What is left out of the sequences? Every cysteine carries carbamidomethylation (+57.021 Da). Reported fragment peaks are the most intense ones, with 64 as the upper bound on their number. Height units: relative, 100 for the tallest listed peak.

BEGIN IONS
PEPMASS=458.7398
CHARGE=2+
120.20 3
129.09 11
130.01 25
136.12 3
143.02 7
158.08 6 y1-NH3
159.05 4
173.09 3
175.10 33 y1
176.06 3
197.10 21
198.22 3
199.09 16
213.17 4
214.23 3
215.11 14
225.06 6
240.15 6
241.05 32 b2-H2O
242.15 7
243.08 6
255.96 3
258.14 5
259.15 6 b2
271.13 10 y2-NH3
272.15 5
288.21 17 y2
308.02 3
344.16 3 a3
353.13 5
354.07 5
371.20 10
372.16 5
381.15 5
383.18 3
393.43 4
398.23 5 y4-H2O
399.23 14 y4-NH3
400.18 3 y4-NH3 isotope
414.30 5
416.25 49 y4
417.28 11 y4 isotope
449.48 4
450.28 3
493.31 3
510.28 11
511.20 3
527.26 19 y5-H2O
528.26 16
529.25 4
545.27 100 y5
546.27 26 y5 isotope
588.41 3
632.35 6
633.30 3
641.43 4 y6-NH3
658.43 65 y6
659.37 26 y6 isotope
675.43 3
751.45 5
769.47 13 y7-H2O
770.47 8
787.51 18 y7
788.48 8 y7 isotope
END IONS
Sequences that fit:
* EQ(deam)LEAGIR, 95%
Elemental formula: C38H65N11O15; Precursor error: -1.2 ppm; Matched intensity: 63%; Bonds covered: 6 of 7; From protein: PI-PLC X domain-containing protein 2 (PLCXD2, Q0VAA5); Protein's organism: Homo sapiens; Neutral mass: 915.465 Da; Residues the ladder does not order: A5-G6

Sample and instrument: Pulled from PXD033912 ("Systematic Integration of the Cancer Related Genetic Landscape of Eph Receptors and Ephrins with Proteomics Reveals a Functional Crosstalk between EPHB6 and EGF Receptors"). The sample analysed here came from Homo sapiens. Recorded for this sample: strain: HEK293 Flp-In T-REx; material: cells; extract: streptavidin pulldown (BioID). MS used: Orbitrap Fusion. Fragment m/z values are accurate only to about 0.5.